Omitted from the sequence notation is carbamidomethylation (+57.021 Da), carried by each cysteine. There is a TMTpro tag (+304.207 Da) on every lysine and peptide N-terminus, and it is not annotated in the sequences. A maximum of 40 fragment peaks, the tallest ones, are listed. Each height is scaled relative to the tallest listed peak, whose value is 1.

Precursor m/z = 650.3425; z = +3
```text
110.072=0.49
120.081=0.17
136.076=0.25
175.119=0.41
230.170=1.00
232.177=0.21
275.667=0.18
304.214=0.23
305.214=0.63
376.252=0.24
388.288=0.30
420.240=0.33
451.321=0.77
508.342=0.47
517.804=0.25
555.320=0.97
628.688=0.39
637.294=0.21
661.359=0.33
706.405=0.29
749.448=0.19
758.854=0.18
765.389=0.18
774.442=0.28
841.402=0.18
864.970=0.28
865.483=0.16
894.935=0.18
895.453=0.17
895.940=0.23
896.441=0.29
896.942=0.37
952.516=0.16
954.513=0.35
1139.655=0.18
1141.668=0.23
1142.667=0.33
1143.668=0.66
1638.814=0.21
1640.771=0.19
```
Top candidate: DCGVESFGADRK
Match confidence: 0.90
Other candidates: nothing close
PTMs: only the fixed ones; Chemical formula: C70[13C]14H135N19[15N]4O27S; Calculated monoisotopic mass: 1947.9970 Da; Error: +4.5 ppm; Explained intensity: 19%; Measured neutral mass: 1948.006 Da; Order not fixed by the main ion series: C2-G3, V4-D10
Identified fragments: F immonium (120.081), y2 2+ (304.214), whole tag (305.214), b1 (420.240), y1 (451.321), b3 (637.294), y11 2+ (765.389)

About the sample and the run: Taxonomy: Arabidopsis thaliana. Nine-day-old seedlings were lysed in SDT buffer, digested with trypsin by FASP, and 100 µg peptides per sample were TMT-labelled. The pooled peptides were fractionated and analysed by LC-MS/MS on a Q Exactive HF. Recorded for this sample: material: seedlings; medium: MS solid medium. Digestion protease: trypsin. Run on Q Exactive HF, fragmented with HCD.